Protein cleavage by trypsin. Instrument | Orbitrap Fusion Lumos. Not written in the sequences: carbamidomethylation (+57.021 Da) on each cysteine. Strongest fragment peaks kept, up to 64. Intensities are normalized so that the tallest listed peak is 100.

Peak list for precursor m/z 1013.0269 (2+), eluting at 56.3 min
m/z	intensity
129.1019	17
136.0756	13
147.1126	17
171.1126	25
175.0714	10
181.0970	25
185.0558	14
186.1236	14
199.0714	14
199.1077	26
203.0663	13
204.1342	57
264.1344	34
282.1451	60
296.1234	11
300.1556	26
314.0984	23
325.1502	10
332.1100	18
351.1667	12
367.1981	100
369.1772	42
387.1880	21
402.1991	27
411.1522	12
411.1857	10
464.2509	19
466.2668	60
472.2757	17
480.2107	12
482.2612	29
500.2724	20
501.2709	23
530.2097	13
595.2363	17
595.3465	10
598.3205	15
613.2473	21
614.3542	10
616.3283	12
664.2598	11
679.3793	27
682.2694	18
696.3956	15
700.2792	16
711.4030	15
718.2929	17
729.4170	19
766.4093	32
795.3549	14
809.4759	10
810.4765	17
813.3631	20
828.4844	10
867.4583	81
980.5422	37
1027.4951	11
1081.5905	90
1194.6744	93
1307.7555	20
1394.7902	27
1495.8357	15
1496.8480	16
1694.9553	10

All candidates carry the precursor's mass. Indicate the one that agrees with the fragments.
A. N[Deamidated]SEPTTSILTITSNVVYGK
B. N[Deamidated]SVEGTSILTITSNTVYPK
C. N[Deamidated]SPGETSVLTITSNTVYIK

A

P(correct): 99%
Ions assigned:
- y1, 147.1126
- y2, 204.1342
- y3, 367.1981
- y4, 466.2668
- y6, 679.3793
- y7, 766.4093
- y8, 867.4583
- y9, 980.5422
- y10, 1081.5905
- y11, 1194.6744
- y12, 1307.7555
- y13, 1394.7902
- y14, 1495.8357
- b2, 203.0663
- b3, 332.1100
- b5, 530.2097
- b7, 718.2929
- y1-H2O, 129.1019
- y2-H2O, 186.1236
- y9-NH3++, 482.2612
- b2-H2O, 185.0558
- b3-H2O, 314.0984
- b4-H2O, 411.1522
- b6-H2O, 613.2473
- b7-H2O, 700.2792
- b8-H2O, 813.3631
- b10-H2O, 1027.4951
- a2, 175.0714
- int. PT-CO, 171.1126
- int. PT-H2O, 181.0970
- int. PT, 199.1077
- int. PTT-H2O, 282.1451
- int. PTT, 300.1556
- int. PTTS, 387.1880
- int. TSNV, 402.1991
- int. PTTSI, 500.2724
- imm. Y, 136.0756
- y14 13C, 1496.8480